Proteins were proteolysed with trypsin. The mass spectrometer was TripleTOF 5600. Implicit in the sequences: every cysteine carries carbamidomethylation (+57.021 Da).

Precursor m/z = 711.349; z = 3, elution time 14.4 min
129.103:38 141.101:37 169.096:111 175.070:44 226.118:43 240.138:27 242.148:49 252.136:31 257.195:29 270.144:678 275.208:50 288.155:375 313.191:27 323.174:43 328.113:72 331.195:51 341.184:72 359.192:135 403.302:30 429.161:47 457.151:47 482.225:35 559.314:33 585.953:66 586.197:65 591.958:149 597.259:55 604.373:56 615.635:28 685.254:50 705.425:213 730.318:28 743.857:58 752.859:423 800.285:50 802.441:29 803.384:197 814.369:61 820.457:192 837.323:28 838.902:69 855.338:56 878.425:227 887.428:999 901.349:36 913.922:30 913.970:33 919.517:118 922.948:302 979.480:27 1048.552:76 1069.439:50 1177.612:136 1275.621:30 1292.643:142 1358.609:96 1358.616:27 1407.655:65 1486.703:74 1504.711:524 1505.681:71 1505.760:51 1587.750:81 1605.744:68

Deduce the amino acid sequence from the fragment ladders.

The neutral mass of the precursor (m/z 711.349, 3+) is 2131.025 Da.

From the C-terminus, the y series, with water plus one proton (19.018) as its origin:
y2 275.208: +256.190 = tentatively K + K
y3 403.302: +128.094 = K
y5 604.373: +201.071 = a mass that would fit N + S
y6 705.425: +101.052 = T
y7 820.457: +115.032 = D
y8 919.517: +99.060 = V
y9 1048.552: +129.035 = E
y10 1177.612: +129.060 = E
y11 1292.643: +115.031 = D
y12 1407.655: +115.012 = D
y13 1504.711: +97.056 = P
y14 1605.744: +101.033 = T
From the last y ion to the intact peptide (MH+): 526.29 = a gap, left open

Take a proton (1.007) as the start and read the b series from the N-terminus:
b2 175.070: +174.063 = tentatively S + S
b3 288.155: +113.085 = L/I
b4 359.192: +71.037 = A

From b 359.192, y 1605.744 and the neutral mass: 168.10 = a mass that would fit A + P

Together the steps give <gap 174.063>LA<gap 168.10>TPDDEEVDT<gap 201.071>K<gap 256.190>, with each open stretch written as its mass. Leu and Ile weigh the same, so both are written L.

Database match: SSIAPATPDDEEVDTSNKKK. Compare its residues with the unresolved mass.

Gap 174.063 -> SS (174.064)
Gap 168.10 -> PA (168.090)
Gap 201.071 -> SN (201.075)
Gap 256.190 -> KK (256.190)
Peptide mass: 2131.028 Da (calculated).

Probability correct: 99%
Assignments: y2 at 275.208; y3 at 403.302; y5 at 604.373; y6 at 705.425; y7 at 820.457; y8 at 919.517; y9 at 1048.552; y10 at 1177.612; y11 at 1292.643; y12 at 1407.655; y13 at 1504.711; y13++ at 752.859; y14 at 1605.744; y14++ at 803.384; y15++ at 838.902; y16++ at 887.428; y17++ at 922.948; y17+++ at 615.635; y18++ at 979.480; b2 at 175.070; b3 at 288.155; b4 at 359.192; y1-H2O at 129.103; y2-H2O at 257.195; y7-H2O at 802.441; y11-NH3 at 1275.621; y13-H2O at 1486.703; y13-H2O++ at 743.857; y14-H2O at 1587.750; y16-H2O++ at 878.425; b3-H2O at 270.144; b4-H2O at 341.184; a4 at 331.195; int AP-CO at 141.101; int AP at 169.096; int PDD at 328.113; int TPDD at 429.161; int PATPD at 482.225; int PDDEE at 586.197